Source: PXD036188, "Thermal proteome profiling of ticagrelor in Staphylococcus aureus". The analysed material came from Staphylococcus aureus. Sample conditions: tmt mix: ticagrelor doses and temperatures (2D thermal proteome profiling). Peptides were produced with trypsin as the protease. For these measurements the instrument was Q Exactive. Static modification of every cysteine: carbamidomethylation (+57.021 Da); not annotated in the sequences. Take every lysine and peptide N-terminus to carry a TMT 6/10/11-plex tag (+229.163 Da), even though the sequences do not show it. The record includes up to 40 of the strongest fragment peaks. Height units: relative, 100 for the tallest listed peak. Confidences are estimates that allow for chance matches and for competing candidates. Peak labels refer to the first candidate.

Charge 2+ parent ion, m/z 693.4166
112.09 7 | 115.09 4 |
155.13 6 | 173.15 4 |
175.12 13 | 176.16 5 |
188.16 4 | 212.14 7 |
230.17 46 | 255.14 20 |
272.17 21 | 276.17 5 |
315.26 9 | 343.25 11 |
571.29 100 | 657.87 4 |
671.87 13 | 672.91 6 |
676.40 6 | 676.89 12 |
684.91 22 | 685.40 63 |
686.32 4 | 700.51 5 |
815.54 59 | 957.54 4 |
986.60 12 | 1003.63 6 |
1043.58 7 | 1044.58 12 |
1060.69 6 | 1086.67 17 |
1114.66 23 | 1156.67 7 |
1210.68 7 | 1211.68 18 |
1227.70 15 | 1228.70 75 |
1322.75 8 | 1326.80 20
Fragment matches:
175.12 y1 +R
272.17 y2 +P
571.29 y5 +GNQ
686.32 y6 +D
1043.58 y7 +K
343.25 b1 +I
700.51 b2 +K
815.54 b3 +D
986.60 b5 +GN
1114.66 b6 +Q
255.14 y2-NH3
315.26 a1
1086.67 a6
684.91 parent-NH3++
112.09 imm(R-NH3)
230.17 tag ion
Peptide matches: {"IKDGNQPR": 0.99}
PTMs: only the fixed ones
Elemental formula: C54[13C]8H106N16[15N]2O17
Explained intensity: 54%
Backbone bonds with an ion: 6 of 7
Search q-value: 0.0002
Measured neutral mass: 1384.819 Da
Residues the ladder does not order: G4-N5